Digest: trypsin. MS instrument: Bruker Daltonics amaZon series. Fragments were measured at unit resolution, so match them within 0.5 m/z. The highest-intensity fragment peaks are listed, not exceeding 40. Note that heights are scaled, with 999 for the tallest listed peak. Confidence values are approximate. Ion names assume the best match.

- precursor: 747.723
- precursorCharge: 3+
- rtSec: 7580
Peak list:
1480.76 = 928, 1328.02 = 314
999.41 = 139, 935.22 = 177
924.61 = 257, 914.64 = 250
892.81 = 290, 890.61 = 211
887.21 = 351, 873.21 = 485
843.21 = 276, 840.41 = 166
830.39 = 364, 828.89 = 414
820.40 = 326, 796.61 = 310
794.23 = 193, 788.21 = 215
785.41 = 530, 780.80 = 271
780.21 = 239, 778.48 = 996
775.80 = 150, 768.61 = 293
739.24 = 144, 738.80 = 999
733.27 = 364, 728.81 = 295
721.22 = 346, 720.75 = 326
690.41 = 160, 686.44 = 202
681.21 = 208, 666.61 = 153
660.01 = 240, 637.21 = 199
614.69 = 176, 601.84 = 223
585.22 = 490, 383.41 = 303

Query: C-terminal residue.
Residue: arginine (R).

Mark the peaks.
y5 = 585.22, y6 +T = 686.44, y7 +V = 785.41, y8 +E = 914.64, y11(2+) +EMV = 637.21, y14(2+) +RDD = 830.39, y15(2+) +I = 887.21, b10(2+) = 614.69, b12(2+) +VE = 728.81, b13(2+) +V = 778.48, b14(2+) +T = 828.89, y7-NH3 = 768.61

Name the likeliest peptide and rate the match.
1. ALHFIRDDEMVEVTPISIR [99%]

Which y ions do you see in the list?
y5, y6, y7, y8, y11, y14 and y15.

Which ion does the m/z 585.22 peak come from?
The ion observed at m/z 585.22 is y5. It represents the last 5 residues (PISIR), charge 1+.

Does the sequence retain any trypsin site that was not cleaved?
Yes; the enzyme missed 1, after R6.

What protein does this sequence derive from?
Large ribosomal subunit assembly factor BipA (typA, K0NCT1), residues 573 to 591.